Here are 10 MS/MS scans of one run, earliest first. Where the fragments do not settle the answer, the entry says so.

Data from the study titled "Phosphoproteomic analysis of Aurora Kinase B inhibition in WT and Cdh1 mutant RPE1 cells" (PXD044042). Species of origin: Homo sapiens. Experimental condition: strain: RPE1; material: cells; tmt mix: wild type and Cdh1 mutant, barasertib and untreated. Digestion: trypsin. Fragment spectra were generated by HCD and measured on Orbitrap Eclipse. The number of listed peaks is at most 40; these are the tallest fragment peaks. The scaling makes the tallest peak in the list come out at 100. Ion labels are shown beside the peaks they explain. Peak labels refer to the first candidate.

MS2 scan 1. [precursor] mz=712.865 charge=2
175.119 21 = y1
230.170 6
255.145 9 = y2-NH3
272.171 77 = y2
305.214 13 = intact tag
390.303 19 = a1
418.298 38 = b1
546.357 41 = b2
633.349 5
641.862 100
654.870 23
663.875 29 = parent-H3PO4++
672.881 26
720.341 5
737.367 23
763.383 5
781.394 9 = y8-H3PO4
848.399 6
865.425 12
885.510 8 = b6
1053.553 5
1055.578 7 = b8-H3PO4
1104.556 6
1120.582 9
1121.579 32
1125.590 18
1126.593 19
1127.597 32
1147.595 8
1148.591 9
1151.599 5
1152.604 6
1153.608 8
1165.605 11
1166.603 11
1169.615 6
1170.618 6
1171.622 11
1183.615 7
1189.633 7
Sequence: [TMTpro]-IQPAGNTS[Phospho]PR (confidence 95%)
Theoretical neutral mass: 1423.7145 Da

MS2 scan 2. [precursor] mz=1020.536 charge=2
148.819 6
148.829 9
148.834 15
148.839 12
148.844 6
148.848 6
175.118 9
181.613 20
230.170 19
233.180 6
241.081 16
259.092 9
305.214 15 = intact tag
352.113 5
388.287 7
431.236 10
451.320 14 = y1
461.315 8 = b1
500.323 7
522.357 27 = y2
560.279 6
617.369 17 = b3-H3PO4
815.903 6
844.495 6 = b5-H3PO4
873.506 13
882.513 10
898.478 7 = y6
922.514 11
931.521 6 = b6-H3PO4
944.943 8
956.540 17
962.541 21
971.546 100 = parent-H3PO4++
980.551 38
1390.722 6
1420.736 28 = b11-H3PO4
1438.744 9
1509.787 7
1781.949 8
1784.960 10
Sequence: [TMTpro]-RSS[Phospho]LNSISSSDAK[TMTpro] (confidence 60%) or [TMTpro]-RS[Phospho]SLNSISSSDAK[TMTpro] (confidence 35%) or [TMTpro]-RSSLNS[Phospho]ISSSDAK[TMTpro] (confidence 5%)
The doubt is over which residue is modified.

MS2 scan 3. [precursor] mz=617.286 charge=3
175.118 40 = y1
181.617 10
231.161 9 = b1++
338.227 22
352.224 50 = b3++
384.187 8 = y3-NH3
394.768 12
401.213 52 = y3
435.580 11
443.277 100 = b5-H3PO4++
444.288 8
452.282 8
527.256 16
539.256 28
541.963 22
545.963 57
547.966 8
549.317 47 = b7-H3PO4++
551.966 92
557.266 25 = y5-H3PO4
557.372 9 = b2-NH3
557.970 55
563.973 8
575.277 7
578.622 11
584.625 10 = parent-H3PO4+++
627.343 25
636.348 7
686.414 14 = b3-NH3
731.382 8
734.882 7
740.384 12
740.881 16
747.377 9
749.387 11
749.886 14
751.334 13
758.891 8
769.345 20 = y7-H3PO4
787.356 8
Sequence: [TMTpro]-RLEIS[Phospho]PDSS[Phospho]PER (confidence 90%) or [TMTpro]-RLEIS[Phospho]PDS[Phospho]SPER (confidence 5%)
The doubt is over which residue is modified.
Theoretical neutral mass: 1848.8345 Da

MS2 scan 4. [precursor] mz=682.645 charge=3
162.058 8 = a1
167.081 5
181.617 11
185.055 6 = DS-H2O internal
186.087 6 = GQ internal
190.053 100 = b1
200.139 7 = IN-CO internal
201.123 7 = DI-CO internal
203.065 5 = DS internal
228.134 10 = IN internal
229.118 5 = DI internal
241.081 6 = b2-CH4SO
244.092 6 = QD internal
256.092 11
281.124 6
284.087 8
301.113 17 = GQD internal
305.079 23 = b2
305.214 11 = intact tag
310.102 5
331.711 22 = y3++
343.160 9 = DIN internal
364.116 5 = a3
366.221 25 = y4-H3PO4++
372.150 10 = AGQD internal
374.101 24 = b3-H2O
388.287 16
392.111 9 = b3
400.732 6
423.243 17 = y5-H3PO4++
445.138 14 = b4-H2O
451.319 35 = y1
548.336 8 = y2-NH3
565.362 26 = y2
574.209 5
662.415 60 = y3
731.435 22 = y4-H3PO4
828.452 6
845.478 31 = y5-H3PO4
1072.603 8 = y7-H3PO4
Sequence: [Acetyl]-M[Oxidation]DSAGQDINLNS[Phospho]PNK[TMTpro] (confidence 99%)
Theoretical neutral mass: 2044.9097 Da
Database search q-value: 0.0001

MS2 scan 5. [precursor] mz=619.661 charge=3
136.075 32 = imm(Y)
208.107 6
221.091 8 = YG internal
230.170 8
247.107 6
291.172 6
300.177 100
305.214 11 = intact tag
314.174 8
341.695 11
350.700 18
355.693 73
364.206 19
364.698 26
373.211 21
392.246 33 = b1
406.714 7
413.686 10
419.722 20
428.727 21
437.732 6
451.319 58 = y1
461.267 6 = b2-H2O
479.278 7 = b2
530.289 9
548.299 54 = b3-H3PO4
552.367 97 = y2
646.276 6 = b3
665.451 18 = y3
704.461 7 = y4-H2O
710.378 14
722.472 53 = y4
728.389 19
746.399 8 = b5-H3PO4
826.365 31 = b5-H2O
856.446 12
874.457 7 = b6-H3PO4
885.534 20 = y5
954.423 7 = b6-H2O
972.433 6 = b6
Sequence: [TMTpro]-SSS[Phospho]PTQYGLTK[TMTpro] (confidence 95%)
Theoretical neutral mass: 1855.9578 Da
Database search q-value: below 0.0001

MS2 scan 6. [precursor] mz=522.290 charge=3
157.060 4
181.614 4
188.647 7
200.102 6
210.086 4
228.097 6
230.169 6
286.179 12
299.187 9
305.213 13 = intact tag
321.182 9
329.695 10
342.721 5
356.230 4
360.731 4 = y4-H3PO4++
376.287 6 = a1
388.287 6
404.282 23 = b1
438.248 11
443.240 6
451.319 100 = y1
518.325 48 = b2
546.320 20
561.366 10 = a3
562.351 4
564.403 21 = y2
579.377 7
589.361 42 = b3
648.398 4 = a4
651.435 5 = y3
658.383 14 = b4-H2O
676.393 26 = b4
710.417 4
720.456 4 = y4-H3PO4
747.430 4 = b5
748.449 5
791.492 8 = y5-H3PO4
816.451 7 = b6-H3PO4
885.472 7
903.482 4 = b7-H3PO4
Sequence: [TMTpro]-VNASAS[Phospho]SLK[TMTpro] (confidence 90%) or [TMTpro]-VNASASS[Phospho]LK[TMTpro] (confidence 5%)
The doubt is over which residue is modified.
Theoretical neutral mass: 1563.8519 Da
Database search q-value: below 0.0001

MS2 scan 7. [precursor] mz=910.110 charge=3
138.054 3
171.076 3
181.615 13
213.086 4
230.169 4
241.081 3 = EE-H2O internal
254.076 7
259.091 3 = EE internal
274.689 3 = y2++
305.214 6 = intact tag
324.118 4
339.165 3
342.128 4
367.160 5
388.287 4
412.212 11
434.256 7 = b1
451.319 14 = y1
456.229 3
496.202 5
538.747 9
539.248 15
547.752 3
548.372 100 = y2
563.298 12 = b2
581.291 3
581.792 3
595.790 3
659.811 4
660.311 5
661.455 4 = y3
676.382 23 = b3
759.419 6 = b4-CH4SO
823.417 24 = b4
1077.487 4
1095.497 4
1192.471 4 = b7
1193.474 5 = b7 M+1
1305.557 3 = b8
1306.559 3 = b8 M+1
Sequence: [TMTpro]-EELM[Oxidation]SS[Phospho]DLEETAGSTSIPK[TMTpro] (confidence 60%) or [TMTpro]-EELM[Oxidation]S[Phospho]SDLEETAGSTSIPK[TMTpro] (confidence 40%)
The doubt is over which residue is modified.

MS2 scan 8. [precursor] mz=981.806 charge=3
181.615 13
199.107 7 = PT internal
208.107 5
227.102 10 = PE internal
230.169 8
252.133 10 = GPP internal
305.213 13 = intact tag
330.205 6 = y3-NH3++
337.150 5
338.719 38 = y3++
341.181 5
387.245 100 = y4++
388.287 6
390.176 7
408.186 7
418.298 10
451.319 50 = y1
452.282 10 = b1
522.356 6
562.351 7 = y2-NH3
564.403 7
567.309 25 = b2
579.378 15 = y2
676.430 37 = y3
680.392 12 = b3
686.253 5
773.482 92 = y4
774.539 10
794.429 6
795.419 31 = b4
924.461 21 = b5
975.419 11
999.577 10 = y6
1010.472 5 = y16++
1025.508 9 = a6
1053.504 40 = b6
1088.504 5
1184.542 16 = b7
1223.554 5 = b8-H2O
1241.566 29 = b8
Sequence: [TMTpro]-FDLDEEMGPPGSS[Phospho]PTPEPPQK[TMTpro] (confidence 55%) or [TMTpro]-FDLDEEMGPPGSSPT[Phospho]PEPPQK[TMTpro] (confidence 30%) or [TMTpro]-FDLDEEMGPPGS[Phospho]SPTPEPPQK[TMTpro] (confidence 15%)
The doubt is over which residue is modified.

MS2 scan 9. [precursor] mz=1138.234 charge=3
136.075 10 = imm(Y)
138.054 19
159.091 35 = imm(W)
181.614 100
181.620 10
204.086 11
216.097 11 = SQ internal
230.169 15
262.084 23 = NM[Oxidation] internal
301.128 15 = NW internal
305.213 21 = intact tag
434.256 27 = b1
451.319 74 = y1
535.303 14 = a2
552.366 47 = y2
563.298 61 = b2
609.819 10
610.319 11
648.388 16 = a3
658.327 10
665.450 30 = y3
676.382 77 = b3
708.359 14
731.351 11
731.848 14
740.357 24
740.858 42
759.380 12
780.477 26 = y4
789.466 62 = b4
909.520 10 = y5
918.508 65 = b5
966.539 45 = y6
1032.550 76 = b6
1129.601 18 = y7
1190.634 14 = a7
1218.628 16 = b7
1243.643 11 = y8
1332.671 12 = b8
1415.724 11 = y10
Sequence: [TMTpro]-EEILENWNM[Oxidation]FVGSQATNYGEDLTK[TMTpro] (confidence 99%)
Theoretical neutral mass: 3411.6790 Da
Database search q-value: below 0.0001

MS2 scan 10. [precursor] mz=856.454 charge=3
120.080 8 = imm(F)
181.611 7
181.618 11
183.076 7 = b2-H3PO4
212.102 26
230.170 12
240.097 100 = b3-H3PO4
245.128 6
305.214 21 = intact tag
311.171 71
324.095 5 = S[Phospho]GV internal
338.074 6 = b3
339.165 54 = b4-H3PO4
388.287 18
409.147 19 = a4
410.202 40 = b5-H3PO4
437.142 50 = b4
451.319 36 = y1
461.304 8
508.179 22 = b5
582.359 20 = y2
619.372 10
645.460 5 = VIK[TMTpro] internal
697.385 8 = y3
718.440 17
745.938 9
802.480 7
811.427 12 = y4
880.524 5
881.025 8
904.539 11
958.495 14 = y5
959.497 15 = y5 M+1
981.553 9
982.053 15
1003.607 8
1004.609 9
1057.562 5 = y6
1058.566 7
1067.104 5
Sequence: [Acetyl]-AS[Phospho]GVAVSDGVIK[TMTpro]VFNDMK[TMTpro] (confidence 99%)
Theoretical neutral mass: 2566.3363 Da
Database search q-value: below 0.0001